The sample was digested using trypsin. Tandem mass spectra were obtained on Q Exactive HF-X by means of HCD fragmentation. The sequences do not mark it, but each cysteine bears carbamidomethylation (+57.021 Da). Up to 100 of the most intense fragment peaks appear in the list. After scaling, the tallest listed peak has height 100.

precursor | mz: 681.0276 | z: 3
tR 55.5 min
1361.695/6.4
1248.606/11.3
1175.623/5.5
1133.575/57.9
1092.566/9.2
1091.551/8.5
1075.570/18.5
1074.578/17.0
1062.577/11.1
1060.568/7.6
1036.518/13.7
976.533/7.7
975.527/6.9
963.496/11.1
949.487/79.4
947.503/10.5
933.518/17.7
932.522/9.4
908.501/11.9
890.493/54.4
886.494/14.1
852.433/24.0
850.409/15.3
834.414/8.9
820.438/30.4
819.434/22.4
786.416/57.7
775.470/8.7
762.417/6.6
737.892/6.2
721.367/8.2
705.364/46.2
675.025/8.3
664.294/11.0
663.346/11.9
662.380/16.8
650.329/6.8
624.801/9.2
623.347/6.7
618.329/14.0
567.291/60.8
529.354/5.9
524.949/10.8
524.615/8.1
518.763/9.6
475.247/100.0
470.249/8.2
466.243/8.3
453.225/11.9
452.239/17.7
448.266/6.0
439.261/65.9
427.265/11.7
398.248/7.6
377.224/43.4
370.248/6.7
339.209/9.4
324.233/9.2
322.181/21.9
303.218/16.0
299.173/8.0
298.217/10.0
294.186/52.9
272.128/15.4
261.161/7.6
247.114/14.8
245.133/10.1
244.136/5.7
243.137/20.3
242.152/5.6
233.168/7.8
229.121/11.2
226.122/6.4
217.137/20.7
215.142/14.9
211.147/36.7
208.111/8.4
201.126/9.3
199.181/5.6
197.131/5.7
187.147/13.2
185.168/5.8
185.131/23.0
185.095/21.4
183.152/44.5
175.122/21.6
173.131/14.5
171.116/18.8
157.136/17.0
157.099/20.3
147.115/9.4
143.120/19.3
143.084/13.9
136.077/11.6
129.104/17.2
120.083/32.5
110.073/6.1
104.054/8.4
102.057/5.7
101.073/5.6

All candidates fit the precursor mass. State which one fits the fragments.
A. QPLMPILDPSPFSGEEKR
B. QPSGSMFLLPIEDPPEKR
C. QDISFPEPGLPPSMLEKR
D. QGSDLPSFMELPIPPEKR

A, peptide QPLMPILDPSPFSGEEKR. b and y ion matches: 19 for A, 3 for B, 2 for C and 2 for D.

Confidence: 0.99
Assigned peaks: 175.122 (y1), 303.218 (y2), 618.329 (y5), 705.364 (y6), 852.433 (y7), 949.487 (y8), 475.247 (y8^2), 1036.518 (y9), 518.763 (y9^2), 1133.575 (y10), 567.291 (y10^2), 1248.606 (y11), 624.801 (y11^2), 1361.695 (y12), 737.892 (y13^2), 786.416 (y14^2), 226.122 (b2), 339.209 (b3), 470.249 (b4), 908.501 (b8), 834.414 (y7-H2O), 466.243 (y8-H2O^2), 208.111 (b2-H2O), 322.181 (b3-NH3), 452.239 (b4-H2O), 453.225 (b4-NH3), 662.380 (b6-H2O), 775.470 (b7-H2O), 890.493 (b8-H2O), 1074.578 (b10-H2O), 1075.570 (b10-NH3), 101.073 (a1), 675.025 (p-H2O^3), 157.099 (int PS-CO), 183.152 (int PL-CO), 185.095 (int PS), 201.126 (int LD-CO), 211.147 (int PL), 217.137 (int PF-CO), 229.121 (int LD), 245.133 (int PF), 324.233 (int PIL), 439.261 (int PILD), 623.347 (int PILDPS), 102.057 (imm(E)), 104.054 (imm(M)), 120.083 (imm(F))